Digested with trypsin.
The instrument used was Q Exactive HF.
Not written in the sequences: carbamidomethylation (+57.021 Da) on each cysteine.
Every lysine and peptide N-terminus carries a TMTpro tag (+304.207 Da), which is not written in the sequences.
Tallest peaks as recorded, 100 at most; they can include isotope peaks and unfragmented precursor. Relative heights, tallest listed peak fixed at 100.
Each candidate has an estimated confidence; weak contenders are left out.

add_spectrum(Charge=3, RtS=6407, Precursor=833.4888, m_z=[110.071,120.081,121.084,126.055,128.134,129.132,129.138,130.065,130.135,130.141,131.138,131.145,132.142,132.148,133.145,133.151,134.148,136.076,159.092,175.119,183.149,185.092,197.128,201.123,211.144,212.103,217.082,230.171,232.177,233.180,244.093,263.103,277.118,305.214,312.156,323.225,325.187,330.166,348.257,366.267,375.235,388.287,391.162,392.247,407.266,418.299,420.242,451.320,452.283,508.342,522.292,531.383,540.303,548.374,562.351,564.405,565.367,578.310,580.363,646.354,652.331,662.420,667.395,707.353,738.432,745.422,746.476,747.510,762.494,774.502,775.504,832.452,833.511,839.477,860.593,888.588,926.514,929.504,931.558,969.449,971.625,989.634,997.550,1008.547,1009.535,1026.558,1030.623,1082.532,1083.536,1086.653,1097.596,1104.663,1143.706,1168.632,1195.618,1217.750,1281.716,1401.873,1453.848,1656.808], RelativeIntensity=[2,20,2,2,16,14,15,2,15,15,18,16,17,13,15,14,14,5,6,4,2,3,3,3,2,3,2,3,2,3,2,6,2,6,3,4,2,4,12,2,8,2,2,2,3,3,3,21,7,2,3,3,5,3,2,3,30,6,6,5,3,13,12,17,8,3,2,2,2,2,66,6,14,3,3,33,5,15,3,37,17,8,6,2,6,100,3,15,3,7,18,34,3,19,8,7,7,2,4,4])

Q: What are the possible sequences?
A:
* FLPLITDILAAPPSVGVDISR (prob. 0.99)

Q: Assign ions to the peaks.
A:
y1 175.119
y3 375.235
y6 646.354
y7 745.422
y9 929.504
y10 1026.558
y11 1097.596
y12 1168.632
y13 1281.716
b1 452.283
b2 565.367
b3 662.420
b4 775.504
b5 888.588
b6 989.634
b7 1104.663
b8 1217.750
b10 1401.873
y10-H2O 1008.547
y10-NH3 1009.535
b6-H2O 971.625
b7-H2O 1086.653
a4 747.510
a5 860.593
internal-LP-CO 183.149
internal-PS 185.092
internal-IS 201.123
internal-LP 211.144
internal-TD 217.082
internal-ITD-H2O 312.156
internal-ITD 330.166
internal-PLITD 540.303
immonium F 120.081
cleaved tag 305.214
reporter 128.134
reporter 129.132
reporter 129.138
reporter 130.135
reporter 130.141
reporter 131.138
reporter 131.145
reporter 132.142
reporter 132.148
reporter 133.145
reporter 133.151
reporter 134.148
immonium F isotope 121.084
Probable second peptide in the scan: DSAEFDLLFENAFDQWVASTASEK (4+, m/z 832.92): y1 451.320, b3 578.310, y2 580.363, y3 667.395, b4 707.353, y4 738.432, y5 839.477, y6 926.514, b6 969.449, y7 997.550, b7 1082.532, b8 1195.618, b12 1656.808